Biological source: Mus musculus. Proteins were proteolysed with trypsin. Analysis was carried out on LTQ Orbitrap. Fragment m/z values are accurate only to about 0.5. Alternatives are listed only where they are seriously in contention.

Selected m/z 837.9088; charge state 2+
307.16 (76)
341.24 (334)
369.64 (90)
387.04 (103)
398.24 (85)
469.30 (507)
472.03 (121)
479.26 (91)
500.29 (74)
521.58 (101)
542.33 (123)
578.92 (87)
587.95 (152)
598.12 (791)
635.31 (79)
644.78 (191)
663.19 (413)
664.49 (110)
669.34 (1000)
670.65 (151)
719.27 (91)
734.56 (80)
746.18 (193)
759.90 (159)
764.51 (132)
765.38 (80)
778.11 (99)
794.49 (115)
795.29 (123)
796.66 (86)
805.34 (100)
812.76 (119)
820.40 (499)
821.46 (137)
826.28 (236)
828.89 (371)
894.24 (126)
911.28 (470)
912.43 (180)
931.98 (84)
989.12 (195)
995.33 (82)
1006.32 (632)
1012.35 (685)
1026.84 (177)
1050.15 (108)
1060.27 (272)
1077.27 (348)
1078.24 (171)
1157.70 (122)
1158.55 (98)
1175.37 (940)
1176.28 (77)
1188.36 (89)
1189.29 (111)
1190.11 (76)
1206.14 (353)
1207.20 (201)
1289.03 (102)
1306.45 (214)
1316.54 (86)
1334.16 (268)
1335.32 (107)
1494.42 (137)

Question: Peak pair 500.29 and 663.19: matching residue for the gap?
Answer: The spacing of 162.90 matches tyrosine (Y), whose residue mass is 163.06.

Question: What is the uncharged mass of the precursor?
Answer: Using (m/z − 1.00728) × 2, the mass is 1673.803 Da.

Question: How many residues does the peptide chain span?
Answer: The peptide has 14 residues.

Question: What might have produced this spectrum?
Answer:
1. ALLAMYTNQAEQC(+57.02)R(+6.02): 99%

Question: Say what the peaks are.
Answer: b5 500.29, y4 598.12, a6 635.31, b6 663.19, y5 669.34, b7-H2O or y12(2+) 746.18, prec-H2O(2+) 828.89, y7-NH3 894.24, y7 911.28, y7 13C 912.43, y8-NH3 995.33, b9 1006.32, y8 1012.35, b10 1077.27, b10 13C 1078.24, y9 1175.37, y9 13C 1176.28, b11-H2O 1188.36, y10 1306.45, b12-H2O 1316.54, b13 1494.42

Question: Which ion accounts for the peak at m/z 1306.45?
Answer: m/z 1306.45 is identified as y10, representing the last 10 residues (MYTNQAEQCR), charge 1+.

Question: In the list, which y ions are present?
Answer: y4, y5, y7, y8, y9 and y10.